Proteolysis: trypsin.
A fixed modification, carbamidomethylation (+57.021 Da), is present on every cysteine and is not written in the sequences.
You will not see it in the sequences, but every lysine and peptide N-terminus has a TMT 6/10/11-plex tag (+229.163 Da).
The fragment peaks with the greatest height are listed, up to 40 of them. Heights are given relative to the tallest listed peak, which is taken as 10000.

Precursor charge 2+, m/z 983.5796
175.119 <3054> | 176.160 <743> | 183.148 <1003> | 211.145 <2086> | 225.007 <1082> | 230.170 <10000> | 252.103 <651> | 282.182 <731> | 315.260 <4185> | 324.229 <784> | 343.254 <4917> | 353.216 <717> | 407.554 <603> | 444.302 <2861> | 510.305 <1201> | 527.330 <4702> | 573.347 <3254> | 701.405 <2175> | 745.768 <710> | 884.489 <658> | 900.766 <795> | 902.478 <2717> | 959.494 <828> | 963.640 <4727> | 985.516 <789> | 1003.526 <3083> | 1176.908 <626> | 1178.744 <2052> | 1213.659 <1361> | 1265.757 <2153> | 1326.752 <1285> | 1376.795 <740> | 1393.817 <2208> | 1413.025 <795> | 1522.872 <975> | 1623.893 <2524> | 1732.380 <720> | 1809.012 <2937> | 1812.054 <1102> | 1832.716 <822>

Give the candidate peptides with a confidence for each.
{"LTEQSNTPLLLPLAAR": "99%"}

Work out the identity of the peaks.
175.12,y1
527.33,y5
963.64,y9
1265.76,y12
1393.82,y13
1522.87,y14
1623.89,y15
343.25,b1
444.30,b2
573.35,b3
701.41,b4
902.48,b6
1003.53,b7
1213.66,b9
1326.75,b10
510.31,y5-NH3
1376.80,y13-NH3
985.52,b7-H2O
315.26,a1
183.15,int PL-CO
211.15,int PL
282.18,int PLA
324.23,int PLL
353.22,int PLAA
230.17,cleaved tag

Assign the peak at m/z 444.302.
The m/z 444.302 peak is b2, meaning the first 2 residues (LT), charge 1+.